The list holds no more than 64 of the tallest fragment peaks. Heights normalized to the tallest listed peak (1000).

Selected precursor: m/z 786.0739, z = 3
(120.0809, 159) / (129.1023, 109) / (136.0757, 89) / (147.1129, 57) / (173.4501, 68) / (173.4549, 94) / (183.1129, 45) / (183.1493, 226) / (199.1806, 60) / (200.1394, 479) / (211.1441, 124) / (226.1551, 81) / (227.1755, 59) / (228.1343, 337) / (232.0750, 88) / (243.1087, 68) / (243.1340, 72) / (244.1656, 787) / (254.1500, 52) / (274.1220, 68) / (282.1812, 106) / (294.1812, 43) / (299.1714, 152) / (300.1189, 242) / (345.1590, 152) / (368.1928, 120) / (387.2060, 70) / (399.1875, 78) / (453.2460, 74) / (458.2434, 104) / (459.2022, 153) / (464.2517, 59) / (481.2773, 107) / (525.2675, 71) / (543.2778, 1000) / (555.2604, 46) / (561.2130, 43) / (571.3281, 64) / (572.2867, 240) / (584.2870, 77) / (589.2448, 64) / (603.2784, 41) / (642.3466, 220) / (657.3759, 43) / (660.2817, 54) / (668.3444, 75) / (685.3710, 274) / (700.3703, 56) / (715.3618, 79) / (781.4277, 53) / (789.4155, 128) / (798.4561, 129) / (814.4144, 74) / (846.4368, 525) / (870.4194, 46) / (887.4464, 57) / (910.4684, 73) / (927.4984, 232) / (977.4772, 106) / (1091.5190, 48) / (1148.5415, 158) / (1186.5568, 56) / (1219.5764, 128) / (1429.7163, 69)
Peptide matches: {"NIAC(+57.02)IIIEPIAGNMGFVPSDPK": "very strong, 99%"}
PTMs: carbamidomethylation on C4; Theoretical neutral mass: 2355.1967 Da; Error: +1.4 ppm; Explained intensity: 86%; Bond coverage: 17 of 21; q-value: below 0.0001; Protein: Glutamate-1-semialdehyde 2,1-aminomutase (hemL, A0AA86ALB2); Location: 198-219; Organism: Sulfurospirillum multivorans; Neutral mass: 2355.200 Da
Peak assignments:
543.28  y5
244.17  y2
846.44  y8
200.14  a2
228.13  b2
685.37  b6
300.12  internal PSD
572.29  b5
927.50  b8
183.15  internal PI-CO
642.35  y6
120.08  imm F
1148.54  y11
459.20  b4
299.17  b3
345.16  internal IAC(+57.02)
798.46  b7
1219.58  y12
789.42  y7
211.14  internal PI
129.10  y1-H2O
282.18  internal PIA
977.48  y9
458.24  internal IAC(+57.02)I
232.08  internal AC(+57.02)
226.16  y2-H2O
715.36  y14^2+
399.19  internal VPSD
584.29  internal PIAGNM
668.34  b6-NH3
453.25  internal PIAGN
910.47  b8-NH3
243.13  internal IE
525.27  y5-H2O
387.21  internal C(+57.02)II
1429.72  y14
243.11  internal AGN
274.12  internal C(+57.02)I
199.18  internal II-CO
227.18  internal II
147.11  y1
781.43  b7-NH3
1091.52  y10
555.26  b5-NH3
657.38  a6

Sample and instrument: The study covers Sulfurospirillum multivorans and Sulfurospirillum cavolei NBRC 109482. The digest was prepared with trypsin. Which instrument and fragmentation? Orbitrap Fusion and HCD.